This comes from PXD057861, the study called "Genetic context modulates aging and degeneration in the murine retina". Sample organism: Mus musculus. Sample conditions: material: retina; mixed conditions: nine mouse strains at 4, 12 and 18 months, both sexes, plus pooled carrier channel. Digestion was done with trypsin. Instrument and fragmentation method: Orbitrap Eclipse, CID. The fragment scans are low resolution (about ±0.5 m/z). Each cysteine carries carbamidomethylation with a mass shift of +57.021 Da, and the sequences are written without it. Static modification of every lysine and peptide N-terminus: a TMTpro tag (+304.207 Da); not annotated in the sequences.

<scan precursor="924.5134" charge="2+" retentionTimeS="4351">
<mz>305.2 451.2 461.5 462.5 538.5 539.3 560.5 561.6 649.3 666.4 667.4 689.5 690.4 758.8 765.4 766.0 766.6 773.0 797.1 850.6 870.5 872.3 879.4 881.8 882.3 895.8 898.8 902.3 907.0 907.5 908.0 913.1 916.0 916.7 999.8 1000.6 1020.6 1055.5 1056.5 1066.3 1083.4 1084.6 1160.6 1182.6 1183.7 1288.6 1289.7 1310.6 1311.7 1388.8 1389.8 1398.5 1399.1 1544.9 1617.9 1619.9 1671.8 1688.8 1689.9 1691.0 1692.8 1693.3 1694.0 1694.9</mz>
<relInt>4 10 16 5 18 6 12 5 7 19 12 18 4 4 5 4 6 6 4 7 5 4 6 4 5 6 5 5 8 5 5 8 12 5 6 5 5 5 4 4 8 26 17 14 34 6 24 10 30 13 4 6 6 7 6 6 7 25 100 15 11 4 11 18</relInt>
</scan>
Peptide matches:
1) GVVECSFVQSK | 99%
Modified residues: only the fixed ones
Theoretical neutral mass: 1847.0108 Da
Mass error: +0.8 ppm
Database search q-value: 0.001
Protein match: Malate dehydrogenase, mitochondrial (Mdh2, P08249)
Species: Mus musculus
Cleavage: one end was not made by the enzyme
Ions assigned:
451.2,y1
538.5,y2
666.4,y3
765.4,y4
1288.6,y8
461.5,b2
560.5,b3
689.5,b4
1083.4,b7
1182.6,b8
1310.6,b9
649.3,y3-NH3
1055.5,a7
462.5,b2 isotope
539.3,y2 isotope
561.6,b3 isotope
690.4,b4 isotope